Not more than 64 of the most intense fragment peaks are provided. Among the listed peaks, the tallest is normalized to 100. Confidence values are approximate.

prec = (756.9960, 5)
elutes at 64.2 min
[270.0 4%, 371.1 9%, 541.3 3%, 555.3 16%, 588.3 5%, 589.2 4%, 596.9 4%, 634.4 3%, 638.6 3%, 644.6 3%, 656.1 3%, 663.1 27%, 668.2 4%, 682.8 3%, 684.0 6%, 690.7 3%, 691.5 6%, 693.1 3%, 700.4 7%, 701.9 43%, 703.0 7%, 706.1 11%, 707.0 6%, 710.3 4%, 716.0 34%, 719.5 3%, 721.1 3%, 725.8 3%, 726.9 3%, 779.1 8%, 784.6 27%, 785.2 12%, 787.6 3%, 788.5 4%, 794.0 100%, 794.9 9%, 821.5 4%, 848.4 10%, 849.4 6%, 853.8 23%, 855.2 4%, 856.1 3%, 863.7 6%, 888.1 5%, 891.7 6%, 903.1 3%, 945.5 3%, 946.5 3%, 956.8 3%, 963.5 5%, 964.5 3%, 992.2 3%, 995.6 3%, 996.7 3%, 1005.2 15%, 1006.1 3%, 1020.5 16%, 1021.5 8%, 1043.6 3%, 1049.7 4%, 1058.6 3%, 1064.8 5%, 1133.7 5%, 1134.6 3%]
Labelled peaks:
794.0 → b21+++
701.9 → y13++
716.0 → b19+++
1020.5 → y9
555.3 → b10++
848.4 → y7
371.1 → b3
1021.5 → y9 isotope
849.4 → y7 isotope
588.3 → y5
945.5 → y8-H2O
Suggested sequence: RVDERPVGAEPQYPVRPVVPHPGDIGDFINEGLR
Confidence in the match: highly likely
Alternatives: -
Precursor mass error: -1.6 ppm
Cleavages seen: 7 of 33

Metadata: The study covers Mus musculus and Rattus norvegicus. Sample details: material: brain membrane fraction; treatment: affinity purification with anti-NRX1A; method: Orbitrap Elite, CID top10. The proteins had been digested by trypsin. The experiment used CID for fragmentation. Fragment masses are of low resolution, good to about 0.5 m/z.